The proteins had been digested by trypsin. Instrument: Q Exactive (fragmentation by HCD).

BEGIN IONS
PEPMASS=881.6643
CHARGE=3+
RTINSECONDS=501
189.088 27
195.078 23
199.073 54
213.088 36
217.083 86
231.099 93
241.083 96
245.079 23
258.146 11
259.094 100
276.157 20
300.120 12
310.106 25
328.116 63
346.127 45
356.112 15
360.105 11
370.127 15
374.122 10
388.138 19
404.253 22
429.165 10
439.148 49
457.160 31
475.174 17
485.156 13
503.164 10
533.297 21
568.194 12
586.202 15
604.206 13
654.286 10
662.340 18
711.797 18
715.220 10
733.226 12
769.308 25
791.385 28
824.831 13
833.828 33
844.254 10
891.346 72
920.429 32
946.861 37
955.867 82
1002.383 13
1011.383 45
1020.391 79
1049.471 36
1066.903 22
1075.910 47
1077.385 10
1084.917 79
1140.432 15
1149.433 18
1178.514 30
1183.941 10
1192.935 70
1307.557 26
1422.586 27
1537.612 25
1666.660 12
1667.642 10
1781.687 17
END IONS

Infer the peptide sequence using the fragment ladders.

Given a precursor m/z of 881.6643 and a charge of 3+, the neutral mass equals 2641.971 Da.

The y-ion series, read from the C-terminus, with a start of 19.018 (water plus a proton):
y2 276.157: +257.139 = tentatively E + K, or R + T, order unknown
y3 404.253: +128.096 = K
y4 533.297: +129.044 = E
y5 662.340: +129.043 = E
y6 791.385: +129.045 = E
y7 920.429: +129.044 = E
y8 1049.471: +129.042 = E
y9 1178.514: +129.043 = E
y10 1307.557: +129.043 = E
y11 1422.586: +115.029 = D
y12 1537.612: +115.026 = D
y13 1666.660: +129.048 = E
y14 1781.687: +115.027 = D
Last y -> MH+ (whole peptide): 861.29 = a gap (residues unknown)

b ladder, starting at 1.007 for a proton, read from the N-terminus:
b2 259.094: +258.087 = tentatively E + E
b3 346.127: +87.033 = S
b4 475.174: +129.047 = E

Given the precursor mass, the b ion at 475.174 and the y ion at 1781.687 break bonds that are 387.12 apart: a gap (residues unknown)

What the steps support is (258.087 Da)SE(387.12 Da)DEDDEEEEEEEK(257.139 Da); they leave the rest open.

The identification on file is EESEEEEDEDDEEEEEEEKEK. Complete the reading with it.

258.087: EE, 258.085 by calculation
387.12: EEE, 387.128 by calculation
257.139: EK, 257.138 by calculation
Peptide mass: 2641.952 Da (calculated).

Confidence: almost certain, 99%
Fragment ions: ES-CO internal at 189.088; ES-H2O internal at 199.073; ES internal at 217.083; a2 at 231.099; b2-H2O at 241.083; ED internal at 245.079; y2-H2O at 258.146; b2 at 259.094; y2 at 276.157; b3-H2O at 328.116; b3 at 346.127; EED-H2O internal at 356.112; DED internal at 360.105; EEE-H2O internal at 370.127; EED internal at 374.122; EEE internal at 388.138; y3 at 404.253; b4-H2O at 457.160; b4 at 475.174; EEED internal at 503.164; y4 at 533.297; b5-H2O at 586.202; y10++ at 654.286; y5 at 662.340; y11++ at 711.797; y12++ at 769.308; y6 at 791.385; y13-H2O++ at 824.831; y13++ at 833.828; y14++ at 891.346; y7 at 920.429; y15-H2O++ at 946.861; y15++ at 955.867; y16-H2O++ at 1011.383; y16++ at 1020.391; y8 at 1049.471; y17-H2O++ at 1075.910; y17++ at 1084.917; y18-H2O++ at 1140.432; y18++ at 1149.433; y9 at 1178.514; y19-H2O++ at 1183.941; y10 at 1307.557; y11 at 1422.586; y12 at 1537.612; y13 at 1666.660; y14 at 1781.687